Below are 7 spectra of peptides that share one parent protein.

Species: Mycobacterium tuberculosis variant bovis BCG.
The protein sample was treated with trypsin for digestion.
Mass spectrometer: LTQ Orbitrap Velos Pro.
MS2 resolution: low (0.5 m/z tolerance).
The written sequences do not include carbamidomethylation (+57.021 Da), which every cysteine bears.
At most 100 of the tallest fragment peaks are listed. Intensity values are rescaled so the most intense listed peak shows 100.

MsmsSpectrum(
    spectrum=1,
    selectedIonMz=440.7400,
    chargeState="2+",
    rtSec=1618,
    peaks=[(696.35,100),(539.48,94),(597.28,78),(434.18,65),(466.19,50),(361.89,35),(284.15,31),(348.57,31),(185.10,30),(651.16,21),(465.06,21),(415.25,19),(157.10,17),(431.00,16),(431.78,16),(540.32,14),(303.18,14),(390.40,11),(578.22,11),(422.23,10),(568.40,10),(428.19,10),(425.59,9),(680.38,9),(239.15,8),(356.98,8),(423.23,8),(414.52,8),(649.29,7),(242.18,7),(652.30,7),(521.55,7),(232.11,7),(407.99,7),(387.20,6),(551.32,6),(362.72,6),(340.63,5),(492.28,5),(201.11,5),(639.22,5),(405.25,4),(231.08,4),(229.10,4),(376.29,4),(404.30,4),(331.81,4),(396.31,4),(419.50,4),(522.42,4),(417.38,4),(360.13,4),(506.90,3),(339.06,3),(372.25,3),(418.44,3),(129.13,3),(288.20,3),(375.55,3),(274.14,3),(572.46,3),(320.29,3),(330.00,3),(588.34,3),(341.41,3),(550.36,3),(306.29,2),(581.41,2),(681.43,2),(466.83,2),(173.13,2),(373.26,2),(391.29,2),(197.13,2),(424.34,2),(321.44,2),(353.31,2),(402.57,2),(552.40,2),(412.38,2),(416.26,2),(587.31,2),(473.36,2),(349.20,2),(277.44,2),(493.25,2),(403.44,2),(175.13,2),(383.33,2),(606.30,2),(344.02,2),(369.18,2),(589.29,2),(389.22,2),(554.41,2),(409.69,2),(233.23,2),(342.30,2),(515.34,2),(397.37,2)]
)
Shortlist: {"ALVMYAGR": 0.99}
Annotation: 157.10 a2 or y1-H2O | 175.13 y1 | 185.10 b2 | 232.11 y2 | 284.15 b3 | 303.18 y3 | 348.57 y6++ | 415.25 b4 | 416.26 b4 iso1 | 466.19 y4 | 578.22 b5 | 597.28 y5 | 649.29 b6 | 696.35 y6

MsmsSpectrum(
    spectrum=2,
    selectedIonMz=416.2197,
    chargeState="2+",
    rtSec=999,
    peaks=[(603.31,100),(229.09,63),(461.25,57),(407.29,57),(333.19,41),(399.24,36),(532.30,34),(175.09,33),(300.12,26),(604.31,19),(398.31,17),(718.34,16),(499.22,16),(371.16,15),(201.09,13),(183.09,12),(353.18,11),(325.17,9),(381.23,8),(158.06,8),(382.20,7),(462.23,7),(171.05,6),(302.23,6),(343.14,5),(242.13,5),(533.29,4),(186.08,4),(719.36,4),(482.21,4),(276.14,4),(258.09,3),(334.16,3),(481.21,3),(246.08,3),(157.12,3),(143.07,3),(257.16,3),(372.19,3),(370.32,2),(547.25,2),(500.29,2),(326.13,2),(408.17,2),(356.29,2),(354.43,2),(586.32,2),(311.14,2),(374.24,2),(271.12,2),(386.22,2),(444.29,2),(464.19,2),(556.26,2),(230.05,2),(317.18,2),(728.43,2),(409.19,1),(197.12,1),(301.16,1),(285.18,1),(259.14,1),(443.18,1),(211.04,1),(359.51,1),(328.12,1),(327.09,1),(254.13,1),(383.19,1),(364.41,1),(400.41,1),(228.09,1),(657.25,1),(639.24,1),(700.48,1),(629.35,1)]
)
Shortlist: {"LDAAQGTR": 0.99}
Annotation: 157.12 y1-H2O | 158.06 y1-NH3 | 175.09 y1 | 201.09 a2 | 229.09 b2 | 258.09 y2-H2O | 276.14 y2 | 300.12 b3 | 302.23 y6++ | 333.19 y3 | 343.14 a4 | 353.18 b4-H2O | 371.16 b4 | 372.19 b4 iso1 | 407.29 parent-H2O++ | 461.25 y4 | 462.23 y4 iso1 | 481.21 b5-H2O | 482.21 b5-NH3 | 499.22 b5 | 500.29 b5 iso1 | 532.30 y5 | 533.29 y5 iso1 | 603.31 y6 | 604.31 y6 iso1 | 718.34 y7 | 719.36 y7 iso1

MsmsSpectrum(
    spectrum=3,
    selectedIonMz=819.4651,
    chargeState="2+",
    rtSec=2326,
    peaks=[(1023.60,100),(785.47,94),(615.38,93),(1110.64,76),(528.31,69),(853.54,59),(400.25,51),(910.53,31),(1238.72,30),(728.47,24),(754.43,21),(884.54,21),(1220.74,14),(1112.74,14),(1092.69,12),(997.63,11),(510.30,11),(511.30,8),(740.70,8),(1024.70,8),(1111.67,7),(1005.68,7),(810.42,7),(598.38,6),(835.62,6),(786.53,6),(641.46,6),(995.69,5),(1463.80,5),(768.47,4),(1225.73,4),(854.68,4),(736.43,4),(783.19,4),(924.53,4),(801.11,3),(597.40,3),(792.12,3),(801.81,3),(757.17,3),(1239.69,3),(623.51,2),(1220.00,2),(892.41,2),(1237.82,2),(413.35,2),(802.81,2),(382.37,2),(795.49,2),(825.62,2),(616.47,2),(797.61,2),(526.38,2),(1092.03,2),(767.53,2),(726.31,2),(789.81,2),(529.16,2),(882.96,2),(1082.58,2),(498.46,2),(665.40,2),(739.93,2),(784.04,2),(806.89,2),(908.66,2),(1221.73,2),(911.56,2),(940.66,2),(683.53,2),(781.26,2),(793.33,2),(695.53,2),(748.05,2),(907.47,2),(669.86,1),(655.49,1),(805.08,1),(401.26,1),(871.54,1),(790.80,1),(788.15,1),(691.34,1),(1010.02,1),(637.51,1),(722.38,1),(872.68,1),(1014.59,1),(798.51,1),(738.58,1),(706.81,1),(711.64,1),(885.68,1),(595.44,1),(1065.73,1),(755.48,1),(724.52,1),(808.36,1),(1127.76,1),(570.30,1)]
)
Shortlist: {"AVELLDLVGISQPQR": 0.99}
Annotation: 400.25 y3 | 401.26 y3 iso1 | 413.35 b4 | 510.30 y4-H2O | 526.38 b5 | 528.31 y4 | 529.16 y4 iso1 | 597.40 y5-H2O | 598.38 y5-NH3 | 615.38 y5 | 616.47 y5 iso1 | 623.51 b6-H2O | 641.46 b6 | 728.47 y6 | 736.43 b7-H2O | 754.43 b7 | 755.48 b7 iso1 | 767.53 y7-H2O | 768.47 y7-NH3 | 785.47 y7 | 786.53 y7 iso1 | 825.62 a8 | 835.62 b8-H2O | 853.54 b8 | 854.68 b8 iso1 | 884.54 y8 | 885.68 y8 iso1 | 910.53 b9 | 911.56 b9 iso1 | 995.69 a10 | 997.63 y9 | 1005.68 b10-H2O | 1023.60 b10 | 1024.70 b10 iso1 | 1092.69 b11-H2O | 1110.64 b11 | 1111.67 b11 iso1 | 1112.74 y10 | 1220.74 b12-H2O | 1225.73 y11 | 1238.72 b12 | 1239.69 b12 iso1 | 1463.80 b14

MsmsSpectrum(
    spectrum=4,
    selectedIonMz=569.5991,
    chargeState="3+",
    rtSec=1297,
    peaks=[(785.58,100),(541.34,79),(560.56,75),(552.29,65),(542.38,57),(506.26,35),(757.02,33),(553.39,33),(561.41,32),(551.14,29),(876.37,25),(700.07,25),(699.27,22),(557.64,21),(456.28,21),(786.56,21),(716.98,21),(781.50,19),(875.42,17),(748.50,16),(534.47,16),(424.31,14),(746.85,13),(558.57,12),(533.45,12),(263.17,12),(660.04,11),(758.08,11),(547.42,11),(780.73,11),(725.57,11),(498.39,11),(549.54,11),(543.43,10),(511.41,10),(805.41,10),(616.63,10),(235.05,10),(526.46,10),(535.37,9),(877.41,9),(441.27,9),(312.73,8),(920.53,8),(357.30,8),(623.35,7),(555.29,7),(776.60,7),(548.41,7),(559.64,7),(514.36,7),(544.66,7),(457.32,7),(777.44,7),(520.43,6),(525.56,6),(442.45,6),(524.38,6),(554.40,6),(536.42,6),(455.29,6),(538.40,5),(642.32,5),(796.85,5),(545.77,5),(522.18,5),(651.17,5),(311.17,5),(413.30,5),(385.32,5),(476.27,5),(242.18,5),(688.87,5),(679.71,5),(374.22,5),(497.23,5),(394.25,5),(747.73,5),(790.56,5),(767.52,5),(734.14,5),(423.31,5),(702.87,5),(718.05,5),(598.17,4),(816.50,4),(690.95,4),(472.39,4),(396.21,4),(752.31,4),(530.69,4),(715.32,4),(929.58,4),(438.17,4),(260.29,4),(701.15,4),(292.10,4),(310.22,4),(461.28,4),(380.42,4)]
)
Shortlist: {"HGDASRYPAEFSGGQK": 0.99}
Annotation: 310.22 b3 | 476.27 y5 | 616.63 b11++ | 623.35 y6 | 660.04 b12++ | 699.27 y13++ | 716.98 b14++ | 752.31 y7 | 757.02 y14++ | 780.73 b15++ | 785.58 y15++ | 920.53 y9

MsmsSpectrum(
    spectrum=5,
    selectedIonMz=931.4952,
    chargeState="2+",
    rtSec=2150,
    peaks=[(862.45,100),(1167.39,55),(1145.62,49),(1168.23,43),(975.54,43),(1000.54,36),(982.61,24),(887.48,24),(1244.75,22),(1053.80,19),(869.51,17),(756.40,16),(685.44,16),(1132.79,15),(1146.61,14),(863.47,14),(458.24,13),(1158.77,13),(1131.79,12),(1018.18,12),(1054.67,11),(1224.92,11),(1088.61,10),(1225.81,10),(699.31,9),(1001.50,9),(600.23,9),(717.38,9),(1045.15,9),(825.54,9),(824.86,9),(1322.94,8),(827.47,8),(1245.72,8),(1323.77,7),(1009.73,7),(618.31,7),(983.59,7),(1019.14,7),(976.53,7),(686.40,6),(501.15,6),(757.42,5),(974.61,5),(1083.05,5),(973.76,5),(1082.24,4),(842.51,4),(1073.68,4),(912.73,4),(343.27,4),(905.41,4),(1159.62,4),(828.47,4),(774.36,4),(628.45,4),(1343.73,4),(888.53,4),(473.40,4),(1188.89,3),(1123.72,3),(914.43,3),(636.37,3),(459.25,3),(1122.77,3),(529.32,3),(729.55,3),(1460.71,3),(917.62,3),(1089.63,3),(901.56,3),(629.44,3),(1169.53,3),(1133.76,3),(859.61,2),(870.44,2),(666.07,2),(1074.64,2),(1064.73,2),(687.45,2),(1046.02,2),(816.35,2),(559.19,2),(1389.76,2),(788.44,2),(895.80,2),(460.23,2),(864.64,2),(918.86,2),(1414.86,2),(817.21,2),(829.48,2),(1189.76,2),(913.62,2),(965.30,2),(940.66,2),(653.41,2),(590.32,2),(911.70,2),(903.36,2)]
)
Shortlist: {"SAAAM[+15.9949]AVVGLLPEYAQVR": 0.99}
Annotation: 473.40 y4 | 501.15 b6-H2O | 600.23 b7-H2O | 636.37 y5 | 699.31 b8-H2O | 717.38 b8 | 756.40 b9-H2O | 757.42 b9-H2O iso1 | 774.36 b9 | 862.45 y7 | 863.47 y7 iso1 | 869.51 b10-H2O | 870.44 b10-H2O iso1 | 887.48 b10 | 888.53 b10 iso1 | 975.54 y8 | 976.53 y8 iso1 | 982.61 b11-H2O | 983.59 b11-H2O iso1 | 1000.54 b11 | 1001.50 b11 iso1 | 1088.61 y9 | 1089.63 y9 iso1 | 1145.62 y10 | 1146.61 y10 iso1 | 1244.75 y11 | 1245.72 y11 iso1 | 1343.73 y12 | 1389.76 b14 | 1460.71 b15

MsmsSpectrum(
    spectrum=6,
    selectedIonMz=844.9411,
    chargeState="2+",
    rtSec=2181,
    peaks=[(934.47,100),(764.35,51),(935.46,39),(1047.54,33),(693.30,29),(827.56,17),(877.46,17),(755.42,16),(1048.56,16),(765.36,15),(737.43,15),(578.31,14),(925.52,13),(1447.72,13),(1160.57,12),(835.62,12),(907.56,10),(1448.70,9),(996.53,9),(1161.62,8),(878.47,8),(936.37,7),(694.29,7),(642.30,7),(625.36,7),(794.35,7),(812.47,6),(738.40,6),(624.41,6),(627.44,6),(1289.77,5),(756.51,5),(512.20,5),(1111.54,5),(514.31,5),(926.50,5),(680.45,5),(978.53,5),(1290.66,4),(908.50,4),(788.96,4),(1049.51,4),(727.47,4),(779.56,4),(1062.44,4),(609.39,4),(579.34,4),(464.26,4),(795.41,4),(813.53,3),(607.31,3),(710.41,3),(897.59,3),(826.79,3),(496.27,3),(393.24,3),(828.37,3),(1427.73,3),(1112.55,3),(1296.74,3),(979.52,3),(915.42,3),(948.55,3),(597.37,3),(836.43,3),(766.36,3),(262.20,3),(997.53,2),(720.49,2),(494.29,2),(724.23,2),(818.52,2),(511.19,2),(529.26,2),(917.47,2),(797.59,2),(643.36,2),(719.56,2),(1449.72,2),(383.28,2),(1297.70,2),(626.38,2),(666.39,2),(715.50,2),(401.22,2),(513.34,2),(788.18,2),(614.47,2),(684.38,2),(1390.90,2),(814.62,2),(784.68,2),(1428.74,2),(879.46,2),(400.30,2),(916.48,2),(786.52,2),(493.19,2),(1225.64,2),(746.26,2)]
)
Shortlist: {"LQGTELLGLADNAMSR": 0.99}
Annotation: 262.20 y2 | 383.28 b4-NH3 | 393.24 y3 | 400.30 b4 | 464.26 y4 | 511.19 b5-H2O | 512.20 b5-NH3 | 513.34 b5-NH3 iso1 | 529.26 b5 | 578.31 y5 | 579.34 y5 iso1 | 624.41 b6-H2O | 625.36 b6-NH3 | 626.38 b6-NH3 iso1 | 642.30 b6 | 643.36 b6 iso1 | 693.30 y6 | 694.29 y6 iso1 | 727.47 a7 | 737.43 b7-H2O | 755.42 b7 | 756.51 b7 iso1 | 764.35 y7 | 765.36 y7 iso1 | 794.35 b8-H2O | 812.47 b8 | 813.53 b8 iso1 | 877.46 y8 | 878.47 y8 iso1 | 897.59 a9 | 907.56 b9-H2O | 917.47 y9-NH3 | 925.52 b9 | 926.50 b9 iso1 | 934.47 y9 | 935.46 y9 iso1 | 978.53 b10-H2O | 996.53 b10 | 997.53 b10 iso1 | 1047.54 y10 | 1048.56 y10 iso1 | 1111.54 b11 | 1112.55 b11 iso1 | 1160.57 y11 | 1161.62 y11 iso1 | 1225.64 b12 | 1296.74 b13 | 1297.70 b13 iso1 | 1427.73 b14 | 1428.74 b14 iso1 | 1447.72 y14 | 1448.70 y14 iso1

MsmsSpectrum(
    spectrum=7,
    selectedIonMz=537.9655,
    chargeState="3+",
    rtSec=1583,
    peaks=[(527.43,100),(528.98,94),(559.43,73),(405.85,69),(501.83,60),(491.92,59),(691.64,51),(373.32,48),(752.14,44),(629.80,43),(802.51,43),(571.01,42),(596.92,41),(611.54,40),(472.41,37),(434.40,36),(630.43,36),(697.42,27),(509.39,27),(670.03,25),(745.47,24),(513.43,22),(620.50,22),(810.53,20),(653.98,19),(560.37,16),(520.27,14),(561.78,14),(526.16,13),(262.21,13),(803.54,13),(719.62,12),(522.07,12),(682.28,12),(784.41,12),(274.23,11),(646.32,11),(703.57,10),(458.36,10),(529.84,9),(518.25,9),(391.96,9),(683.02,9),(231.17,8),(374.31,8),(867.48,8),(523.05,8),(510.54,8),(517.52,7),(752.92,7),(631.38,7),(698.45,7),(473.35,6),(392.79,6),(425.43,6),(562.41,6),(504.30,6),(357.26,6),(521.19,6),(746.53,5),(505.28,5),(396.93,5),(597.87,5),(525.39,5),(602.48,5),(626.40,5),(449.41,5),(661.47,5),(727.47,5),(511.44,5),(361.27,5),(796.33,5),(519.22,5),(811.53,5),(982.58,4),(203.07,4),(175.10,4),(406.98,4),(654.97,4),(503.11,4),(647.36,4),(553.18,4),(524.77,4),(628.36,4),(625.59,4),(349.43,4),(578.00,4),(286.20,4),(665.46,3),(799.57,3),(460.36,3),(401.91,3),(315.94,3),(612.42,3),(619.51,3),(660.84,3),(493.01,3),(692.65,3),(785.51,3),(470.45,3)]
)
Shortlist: {"TEARPAALGDASVVVR": 0.99}
Annotation: 175.10 y1 | 231.17 b2 | 274.23 y2 | 373.32 y3 | 374.31 y3 iso1 | 401.91 y8++ | 405.85 b8++ | 434.40 b9++ | 458.36 b4 or y9++ | 472.41 y4 | 473.35 y4 iso1 | 491.92 b10++ | 527.43 b11++ | 559.43 y5 | 560.37 y5 iso1 | 571.01 b12++ | 578.00 y12++ | 611.54 b13-H2O++ | 620.50 b13++ | 626.40 b6 | 630.43 y6 | 631.38 y6 iso1 | 670.03 b14++ | 691.64 y14++ | 697.42 b7 | 698.45 b7 iso1 | 719.62 b15++ | 727.47 y7-H2O | 745.47 y7 | 746.53 y7 iso1 | 802.51 y8 | 803.54 y8 iso1 | 810.53 b8 | 811.53 b8 iso1 | 867.48 b9 | 982.58 b10

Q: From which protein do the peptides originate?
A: Oligopeptide transport ATP-binding protein OppD (oppD, P9WQJ5).

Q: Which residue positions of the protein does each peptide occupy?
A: SAAAMAVVGLLPEYAQVR (48-65), LQGTELLGLADNAMSR (70-85), AVELLDLVGISQPQR (132-146), ALVMYAGR (225-232), LDAAQGTR (261-268), TEARPAALGDASVVVR (336-351), HGDASRYPAEFSGGQK (490-505).

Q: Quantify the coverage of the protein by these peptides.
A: 97/612 residues (16%).